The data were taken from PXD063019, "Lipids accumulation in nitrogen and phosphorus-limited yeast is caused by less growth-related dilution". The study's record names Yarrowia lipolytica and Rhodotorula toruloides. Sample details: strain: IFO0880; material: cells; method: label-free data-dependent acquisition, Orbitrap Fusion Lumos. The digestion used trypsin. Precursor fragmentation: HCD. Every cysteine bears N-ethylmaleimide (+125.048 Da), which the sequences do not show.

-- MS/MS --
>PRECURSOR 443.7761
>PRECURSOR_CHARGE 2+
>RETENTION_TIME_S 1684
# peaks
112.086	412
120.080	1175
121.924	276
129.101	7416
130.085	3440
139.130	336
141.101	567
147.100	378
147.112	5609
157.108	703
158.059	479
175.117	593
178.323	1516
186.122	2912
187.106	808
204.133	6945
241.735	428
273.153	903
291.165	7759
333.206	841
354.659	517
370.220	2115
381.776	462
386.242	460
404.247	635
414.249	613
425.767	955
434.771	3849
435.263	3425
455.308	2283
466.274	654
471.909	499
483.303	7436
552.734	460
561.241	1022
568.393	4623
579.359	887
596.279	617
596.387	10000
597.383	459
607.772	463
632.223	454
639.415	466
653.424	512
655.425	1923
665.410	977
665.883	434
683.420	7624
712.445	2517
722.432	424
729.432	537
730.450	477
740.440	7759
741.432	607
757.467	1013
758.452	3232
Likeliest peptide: RVNLLSGK, high, 99%
Formula: C38H71N13O11
Theoretical neutral mass: 885.5396 Da
Error: -2.2 ppm
Observed mass: 885.538 Da
Stretches of unproven order: V2-N3
What each peak is:
147.11,y1 +K
204.13,y2 +G
291.17,y3 +S
404.25,y4 +L
730.45,y7 +VNL
370.22,b3 +RVN
483.30,b4 +L
596.39,b5 +L
683.42,b6 +S
740.44,b7 +G
129.10,y1-H2O
130.09,y1-NH3
186.12,y2-H2O
187.11,y2-NH3
273.15,y3-H2O
386.24,y4-H2O
712.45,y7-H2O
466.27,b4-NH3
579.36,b5-NH3
665.41,b6-H2O
333.21,b6-H2O^2
722.43,b7-H2O
455.31,a4
568.39,a5
655.43,a6
434.77,prec-H2O^2
435.26,prec-NH3^2
112.09,imm R-NH3